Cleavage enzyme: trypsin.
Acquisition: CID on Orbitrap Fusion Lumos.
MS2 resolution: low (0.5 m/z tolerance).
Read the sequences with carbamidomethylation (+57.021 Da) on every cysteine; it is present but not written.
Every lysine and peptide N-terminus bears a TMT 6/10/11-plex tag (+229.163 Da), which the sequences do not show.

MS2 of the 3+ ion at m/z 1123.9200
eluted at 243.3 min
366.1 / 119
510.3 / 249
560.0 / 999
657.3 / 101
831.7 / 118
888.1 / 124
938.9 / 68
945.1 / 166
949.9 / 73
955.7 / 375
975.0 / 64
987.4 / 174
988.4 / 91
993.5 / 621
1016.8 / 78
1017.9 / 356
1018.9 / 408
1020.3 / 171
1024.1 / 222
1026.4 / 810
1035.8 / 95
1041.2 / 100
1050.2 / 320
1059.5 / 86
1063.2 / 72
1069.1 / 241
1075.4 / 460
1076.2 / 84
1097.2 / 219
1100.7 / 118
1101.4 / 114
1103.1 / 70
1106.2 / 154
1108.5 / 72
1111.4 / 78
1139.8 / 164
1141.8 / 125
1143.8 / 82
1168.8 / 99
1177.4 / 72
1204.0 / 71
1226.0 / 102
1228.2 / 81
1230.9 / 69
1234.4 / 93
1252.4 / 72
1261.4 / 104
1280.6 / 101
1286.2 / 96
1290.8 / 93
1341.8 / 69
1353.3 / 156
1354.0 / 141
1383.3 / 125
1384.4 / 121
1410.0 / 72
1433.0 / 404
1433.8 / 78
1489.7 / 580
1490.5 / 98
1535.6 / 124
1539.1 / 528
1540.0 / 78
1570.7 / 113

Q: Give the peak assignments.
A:
ion	m/z
b_6++	560.0
b_22++	1489.7
b_23++	1539.1
b_15++	1075.4
b_14++	1018.9
b_21++	1433.0
b_5++	510.3
b_13++	945.1
b_16++	1139.8
b_20++	1383.3
b_12++	888.1
b_6-H2O+	1100.7
b_11++	831.7
b_18++	1261.4
b_18-H2O++	1252.4
b_17++	1204.0

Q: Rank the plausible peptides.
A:
- KITAFVPNDGCLNFIEENDEVLVAGF - 0.99

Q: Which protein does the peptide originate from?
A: Small ribosomal subunit protein uS12 (Rps23, P62268), residues 80 to 105 (other genes whose proteins hold it: 1).